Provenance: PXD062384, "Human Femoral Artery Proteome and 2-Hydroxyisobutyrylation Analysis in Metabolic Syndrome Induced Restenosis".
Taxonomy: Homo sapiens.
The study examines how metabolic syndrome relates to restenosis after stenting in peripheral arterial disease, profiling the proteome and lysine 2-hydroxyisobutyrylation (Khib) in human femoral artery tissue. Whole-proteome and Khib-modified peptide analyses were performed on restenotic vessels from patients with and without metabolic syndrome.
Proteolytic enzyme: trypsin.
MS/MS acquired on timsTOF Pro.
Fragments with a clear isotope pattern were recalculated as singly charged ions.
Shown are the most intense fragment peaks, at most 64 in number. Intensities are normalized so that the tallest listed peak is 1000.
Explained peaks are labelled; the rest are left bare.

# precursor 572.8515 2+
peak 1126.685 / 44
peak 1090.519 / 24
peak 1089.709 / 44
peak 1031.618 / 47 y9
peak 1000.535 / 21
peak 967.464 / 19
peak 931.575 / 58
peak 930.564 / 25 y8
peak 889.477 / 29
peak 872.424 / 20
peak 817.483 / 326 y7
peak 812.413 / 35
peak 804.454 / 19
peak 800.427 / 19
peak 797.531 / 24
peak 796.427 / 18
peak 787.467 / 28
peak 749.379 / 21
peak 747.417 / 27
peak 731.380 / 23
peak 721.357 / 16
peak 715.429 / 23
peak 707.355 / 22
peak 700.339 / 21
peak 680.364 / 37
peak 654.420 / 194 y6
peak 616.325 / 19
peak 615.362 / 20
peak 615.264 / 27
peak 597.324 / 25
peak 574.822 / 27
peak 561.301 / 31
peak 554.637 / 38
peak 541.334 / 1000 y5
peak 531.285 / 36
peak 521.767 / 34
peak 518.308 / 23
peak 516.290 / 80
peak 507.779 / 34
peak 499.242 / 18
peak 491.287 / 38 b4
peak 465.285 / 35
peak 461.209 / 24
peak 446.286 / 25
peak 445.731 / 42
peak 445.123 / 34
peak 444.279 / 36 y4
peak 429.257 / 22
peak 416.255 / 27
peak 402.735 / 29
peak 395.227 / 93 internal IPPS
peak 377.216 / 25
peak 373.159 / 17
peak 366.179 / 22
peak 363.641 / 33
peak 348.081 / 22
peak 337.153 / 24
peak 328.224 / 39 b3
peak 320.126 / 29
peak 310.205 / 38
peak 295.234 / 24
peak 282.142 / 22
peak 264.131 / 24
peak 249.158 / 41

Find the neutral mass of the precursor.
1143.688 Da, where the mass equals 2 times (m/z − 1.00728).

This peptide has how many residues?
Number of residues: 10.

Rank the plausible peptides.
LTIYIPPSIK
Conf.: 0.99
Runners-up: n/a